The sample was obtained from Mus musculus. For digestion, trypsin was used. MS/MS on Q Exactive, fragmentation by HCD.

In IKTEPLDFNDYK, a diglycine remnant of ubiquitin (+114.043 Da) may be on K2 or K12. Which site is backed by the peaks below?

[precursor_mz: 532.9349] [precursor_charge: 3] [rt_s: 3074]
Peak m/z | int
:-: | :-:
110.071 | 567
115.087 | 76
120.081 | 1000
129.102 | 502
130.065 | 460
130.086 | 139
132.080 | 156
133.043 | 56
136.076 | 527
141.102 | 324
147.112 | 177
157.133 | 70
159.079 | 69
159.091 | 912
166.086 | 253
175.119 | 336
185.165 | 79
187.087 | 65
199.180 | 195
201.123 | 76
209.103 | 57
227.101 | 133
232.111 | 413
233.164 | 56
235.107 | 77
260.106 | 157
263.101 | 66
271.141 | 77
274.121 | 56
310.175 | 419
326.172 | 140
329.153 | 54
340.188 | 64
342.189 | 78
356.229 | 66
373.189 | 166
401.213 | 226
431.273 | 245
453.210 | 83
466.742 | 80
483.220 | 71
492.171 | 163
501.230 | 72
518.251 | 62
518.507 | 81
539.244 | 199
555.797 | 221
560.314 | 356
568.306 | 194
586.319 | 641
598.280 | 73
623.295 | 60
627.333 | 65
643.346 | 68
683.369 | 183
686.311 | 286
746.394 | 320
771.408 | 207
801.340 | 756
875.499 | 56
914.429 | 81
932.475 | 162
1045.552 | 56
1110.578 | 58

K2 bears the modification, and the peptide is IK[+114.0429]TEPLDFNDYK. Agreement with y2 at 310.175, b4 at 586.319 and y6 at 801.340 is found for K2 but not for K12.

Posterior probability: 99%
Interpreted peaks:
- y1, 147.112
- y2, 310.175
- y4, 539.244
- y5, 686.311
- y6, 801.340
- y7, 914.429
- b2, 356.229
- b4, 586.319
- b5, 683.369
- b5²⁺, 342.189
- y1-H2O, 129.102
- y1-NH3, 130.086
- b4-H2O, 568.306
- int. PLD, 326.172
- int. EPL, 340.188
- int. DFND, 492.171
- Imm-F, 120.081
- Imm-Y, 136.076